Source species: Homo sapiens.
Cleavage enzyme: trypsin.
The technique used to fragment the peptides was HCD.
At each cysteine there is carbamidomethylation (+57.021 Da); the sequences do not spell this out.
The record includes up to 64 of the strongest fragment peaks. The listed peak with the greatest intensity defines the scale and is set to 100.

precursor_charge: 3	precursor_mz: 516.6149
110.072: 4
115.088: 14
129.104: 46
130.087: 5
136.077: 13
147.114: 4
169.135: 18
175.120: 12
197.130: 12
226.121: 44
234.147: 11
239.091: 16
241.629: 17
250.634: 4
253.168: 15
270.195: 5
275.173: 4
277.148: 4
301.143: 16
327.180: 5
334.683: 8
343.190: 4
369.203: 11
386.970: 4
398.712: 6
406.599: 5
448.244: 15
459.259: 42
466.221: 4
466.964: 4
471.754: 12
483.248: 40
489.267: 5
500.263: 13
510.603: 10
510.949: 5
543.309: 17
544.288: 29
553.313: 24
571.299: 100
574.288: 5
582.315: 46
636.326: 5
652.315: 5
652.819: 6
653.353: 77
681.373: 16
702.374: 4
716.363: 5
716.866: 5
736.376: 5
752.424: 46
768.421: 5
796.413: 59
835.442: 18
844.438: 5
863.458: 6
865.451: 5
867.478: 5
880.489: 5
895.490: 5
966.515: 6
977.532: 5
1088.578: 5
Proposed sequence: RQQSAPQVAVNGHR (confidence 99%)
Formula: C63H106N26O20 | Monoisotopic mass: 1546.8077 Da | Mass error: +9.8 ppm | Backbone bonds with an ion: 9 of 13 | Protein's organism: Homo sapiens | Observed mass: 1546.823 Da | Residues the ladder does not order: R1-S4, G12-H13
Ions assigned: Imm-H 110.072, y1 175.120, int. PQ 226.121, b4-H2O(2+) 241.629, b4(2+) 250.634, b5-H2O(2+) 277.148, y6(2+) 327.180, b6(2+) 334.683, y3 369.203, b7(2+) 398.712, b8(2+) 448.244, y4-NH3 466.221, y4 483.248, y9(2+) 489.267, b4 500.263, prec-H2O(3+) 510.603, b5 571.299, y5 582.315, y6-NH3 636.326, y6 653.353, y7 752.424, a7 768.421, b7 796.413, y8-NH3 863.458, y8 880.489, b8 895.490, b9 966.515, y9 977.532